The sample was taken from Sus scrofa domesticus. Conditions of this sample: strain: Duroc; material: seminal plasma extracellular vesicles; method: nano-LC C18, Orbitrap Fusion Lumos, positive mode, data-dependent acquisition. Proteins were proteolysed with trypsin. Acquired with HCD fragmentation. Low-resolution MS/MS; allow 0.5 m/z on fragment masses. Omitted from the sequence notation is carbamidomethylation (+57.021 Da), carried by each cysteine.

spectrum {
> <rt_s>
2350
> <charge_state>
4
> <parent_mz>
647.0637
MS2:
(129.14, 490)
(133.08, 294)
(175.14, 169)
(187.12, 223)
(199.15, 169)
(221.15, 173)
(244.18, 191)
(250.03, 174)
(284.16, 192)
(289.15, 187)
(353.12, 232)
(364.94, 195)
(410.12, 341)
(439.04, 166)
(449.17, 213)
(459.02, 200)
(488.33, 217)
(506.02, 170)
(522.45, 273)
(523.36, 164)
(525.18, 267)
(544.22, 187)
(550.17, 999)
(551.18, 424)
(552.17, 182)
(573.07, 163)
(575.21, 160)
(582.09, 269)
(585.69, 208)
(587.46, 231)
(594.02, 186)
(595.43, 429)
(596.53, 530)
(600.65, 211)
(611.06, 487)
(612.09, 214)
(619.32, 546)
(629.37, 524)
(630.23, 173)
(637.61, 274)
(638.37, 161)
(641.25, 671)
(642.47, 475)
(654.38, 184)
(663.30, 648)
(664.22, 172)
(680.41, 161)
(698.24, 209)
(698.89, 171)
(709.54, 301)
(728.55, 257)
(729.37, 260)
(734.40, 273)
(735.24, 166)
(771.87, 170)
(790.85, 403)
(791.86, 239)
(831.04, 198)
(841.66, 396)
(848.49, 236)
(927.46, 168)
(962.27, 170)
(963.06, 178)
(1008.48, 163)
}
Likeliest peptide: KPPRSNSLYFVQCCNAITCNR [secure]
Mods: only the fixed ones
Error: +6.2 ppm
Matched intensity: 28%
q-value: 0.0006
Explained peaks:
| m/z | ion |
|---|---|
| 175.14 | y1 |
| 289.15 | y2 |
| 449.17 | y3 |
| 522.45 | b9++ |
| 550.17 | y4 |
| 551.18 | y4 13C |
| 663.30 | y5 |
| 664.22 | y5 13C |
| 680.41 | b6 |
| 698.24 | y11++ |
| 709.54 | b12++ |
| 734.40 | y6 |
| 735.24 | y6 13C |
| 771.87 | y12++ |
| 848.49 | y7 |
| 962.27 | b16++ |
| 1008.48 | y8 |